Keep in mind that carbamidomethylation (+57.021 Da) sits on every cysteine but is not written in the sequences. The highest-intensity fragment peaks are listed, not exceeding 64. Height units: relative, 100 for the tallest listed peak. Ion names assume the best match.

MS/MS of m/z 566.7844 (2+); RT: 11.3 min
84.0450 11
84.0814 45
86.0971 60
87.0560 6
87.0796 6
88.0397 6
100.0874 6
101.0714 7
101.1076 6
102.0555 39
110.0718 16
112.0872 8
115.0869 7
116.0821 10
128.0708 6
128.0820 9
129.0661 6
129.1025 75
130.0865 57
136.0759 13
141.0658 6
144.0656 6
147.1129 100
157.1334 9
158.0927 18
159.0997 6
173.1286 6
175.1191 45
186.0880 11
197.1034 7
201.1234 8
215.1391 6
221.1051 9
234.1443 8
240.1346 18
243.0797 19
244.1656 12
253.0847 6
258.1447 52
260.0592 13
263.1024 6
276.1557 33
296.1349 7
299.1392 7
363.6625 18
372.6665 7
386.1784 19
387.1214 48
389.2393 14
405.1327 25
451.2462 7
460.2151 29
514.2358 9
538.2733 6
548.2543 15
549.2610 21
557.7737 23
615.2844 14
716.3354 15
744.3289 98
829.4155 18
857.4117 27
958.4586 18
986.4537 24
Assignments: imm E-H2O 84.05 | imm K-NH3 84.08 | imm L/I 86.10 | imm D 88.04 | imm Q 101.07 | imm K 101.11 | imm E 102.06 | imm R-NH3 112.09 | y1-H2O 129.10 | y1-NH3 130.09 | y1 147.11 | b2-NH3 197.10 | y2-H2O 258.14 | y2 276.16 | b6-H2O(2+) 299.14 | b7-H2O(2+) 363.66 | b7(2+) 372.67 | b4 386.18 | y3 389.24 | b5 514.24 | y9(2+) 538.27 | parent-H2O(2+) 557.77 | b6 615.28 | a7 716.34 | b7 744.33 | a8 829.42 | b8 857.41 | a9 958.46 | b9 986.45
Proposed peptides:
1. GRGDQTEIEK [near certain]
Elemental formula: C45H77N15O19
Monoisotopic mass: 1131.5520 Da
Cleavages seen: 7 of 9
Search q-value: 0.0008
Neutral mass: 1131.554 Da
Residues whose order the peaks leave open: R2-D4

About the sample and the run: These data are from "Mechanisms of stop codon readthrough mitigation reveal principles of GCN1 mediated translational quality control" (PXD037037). Organisms in this study: Caenorhabditis elegans and Homo sapiens. Proteins were digested with trypsin. Acquisition details: instrument Q Exactive HF, fragmentation HCD.